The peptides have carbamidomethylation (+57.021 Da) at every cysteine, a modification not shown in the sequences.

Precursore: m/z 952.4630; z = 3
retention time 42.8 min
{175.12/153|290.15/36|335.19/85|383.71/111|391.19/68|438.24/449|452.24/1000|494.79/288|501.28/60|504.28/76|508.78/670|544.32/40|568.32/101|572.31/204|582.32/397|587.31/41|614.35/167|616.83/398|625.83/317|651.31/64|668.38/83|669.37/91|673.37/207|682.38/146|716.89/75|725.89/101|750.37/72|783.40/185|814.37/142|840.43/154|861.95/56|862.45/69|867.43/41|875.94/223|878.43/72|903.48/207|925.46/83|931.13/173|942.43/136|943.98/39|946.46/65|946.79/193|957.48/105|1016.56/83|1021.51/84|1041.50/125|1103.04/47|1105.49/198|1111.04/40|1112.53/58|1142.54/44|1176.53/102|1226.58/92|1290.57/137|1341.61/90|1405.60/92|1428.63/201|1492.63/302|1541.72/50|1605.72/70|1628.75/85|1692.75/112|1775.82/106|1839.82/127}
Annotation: y1 175.12 | y2 290.15 | b6^2 335.19 | b7^2 383.71 | y3 391.19 | b8^2 452.24 | b4 501.28 | y4 504.28 | b9^2 508.78 | a5 544.32 | b5 572.31 | b10^2 582.32 | y5-CH4SO 587.31 | b11-H2O^2 616.83 | b11^2 625.83 | y5 651.31 | b6 669.37 | b12-H2O^2 673.37 | b12^2 682.38 | b13-H2O^2 716.89 | b13^2 725.89 | y6-CH4SO 750.37 | b14^2 783.40 | y6 814.37 | b15^2 840.43 | b16-NH3^2 867.43 | b16^2 875.94 | y7-CH4SO 878.43 | b8 903.48 | precursor-CH4SO^3 931.13 | y7 942.43 | precursor-H2O^3 946.46 | precursor-NH3^3 946.79 | b17^2 957.48 | b9 1016.56 | b18^2 1021.51 | y8-CH4SO 1041.50 | b19^2 1103.04 | y8 1105.49 | y9-CH4SO 1112.53 | y19^2 1142.54 | y9 1176.53 | y10-CH4SO 1226.58 | y10 1290.57 | y11-CH4SO 1341.61 | y11 1405.60 | y12-CH4SO 1428.63 | y12 1492.63 | y13-CH4SO 1541.72 | y13 1605.72 | y14-CH4SO 1628.75 | y14 1692.75 | y15-CH4SO 1775.82 | y15 1839.82
Best match: KRSEAPPHIFSISDNAYQYM[Oxidation]LTDR
Est. probability: 0.99
Also possible: none close
Modifications: oxidation on M20; Elemental formula: C125H191N35O40S; Error: -1.3 ppm; Observed mass: 2854.367 Da; Stretches of unproven order: K1-E4

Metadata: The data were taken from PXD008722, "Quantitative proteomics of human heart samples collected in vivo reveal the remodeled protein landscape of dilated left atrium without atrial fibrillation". The biological material was derived from Homo sapiens. Conditions of this sample: material: right atrium biopsy; clinical group: mitral valve regurgitation; fraction: 3. The protease used was trypsin. The instrument was Q Exactive, and the fragmentation method was HCD.